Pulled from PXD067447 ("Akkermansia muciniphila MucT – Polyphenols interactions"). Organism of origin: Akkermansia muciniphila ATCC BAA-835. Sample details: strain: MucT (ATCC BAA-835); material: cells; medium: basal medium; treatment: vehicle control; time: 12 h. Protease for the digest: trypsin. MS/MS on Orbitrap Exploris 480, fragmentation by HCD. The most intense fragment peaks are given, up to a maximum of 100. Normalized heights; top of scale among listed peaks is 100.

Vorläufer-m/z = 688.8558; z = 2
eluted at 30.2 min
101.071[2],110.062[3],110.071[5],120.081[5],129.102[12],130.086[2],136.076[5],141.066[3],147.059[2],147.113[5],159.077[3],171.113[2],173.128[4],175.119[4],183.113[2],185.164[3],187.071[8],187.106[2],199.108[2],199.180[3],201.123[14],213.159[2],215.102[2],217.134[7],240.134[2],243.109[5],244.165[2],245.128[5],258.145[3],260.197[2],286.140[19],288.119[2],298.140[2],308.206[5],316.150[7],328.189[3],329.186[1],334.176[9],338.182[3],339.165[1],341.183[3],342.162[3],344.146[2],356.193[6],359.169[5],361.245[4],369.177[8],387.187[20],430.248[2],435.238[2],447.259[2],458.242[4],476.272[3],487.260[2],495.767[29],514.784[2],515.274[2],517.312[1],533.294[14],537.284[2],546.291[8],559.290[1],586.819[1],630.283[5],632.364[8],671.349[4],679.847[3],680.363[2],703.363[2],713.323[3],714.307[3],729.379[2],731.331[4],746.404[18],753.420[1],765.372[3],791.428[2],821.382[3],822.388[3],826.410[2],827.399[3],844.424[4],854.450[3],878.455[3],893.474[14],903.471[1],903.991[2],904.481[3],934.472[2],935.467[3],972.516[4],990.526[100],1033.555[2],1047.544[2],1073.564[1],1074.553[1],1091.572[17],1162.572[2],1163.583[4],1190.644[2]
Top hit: ADVTPFNVGDTIK
Confidence in the match: 0.99
Other candidates: none close
Modified residues: none
Formula: C61H97N15O21
Monoisotopic mass: 1375.6983 Da
Explained intensity: 72%
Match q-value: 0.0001
Order not fixed by the main ion series: A1-D2
Ions assigned: {"120.08": "imm(F)", "129.10": "y1-H2O", "130.09": "y1-NH3", "147.11": "y1", "159.08": "a2", "171.11": "TP-CO internal", "173.13": "VT-CO internal", "183.11": "VT-H2O internal", "187.07": "b2", "187.11": "DV-CO internal", "199.11": "TP internal", "201.12": "VT internal", "215.10": "DV internal", "217.13": "PF-CO internal", "245.13": "PF internal", "258.15": "a3", "260.20": "y2", "286.14": "b3", "298.14": "DVT-H2O internal", "316.15": "DVT internal", "359.17": "PFN internal", "361.25": "y3", "369.18": "b4-H2O", "387.19": "b4", "458.24": "PFNV internal", "476.27": "y4", "495.77": "y9 2+", "533.29": "y5", "537.28": "y10-H2O 2+", "546.29": "y10 2+", "586.82": "y11-H2O 2+", "632.36": "y6", "679.85": "prec-H2O 2+", "729.38": "y7-NH3", "746.40": "y7", "826.41": "b8-H2O", "827.40": "b8-NH3", "844.42": "b8", "893.47": "y8", "972.52": "y9-H2O", "990.53": "y9", "1073.56": "y10-H2O", "1074.55": "y10-NH3", "1091.57": "y10", "1190.64": "y11"}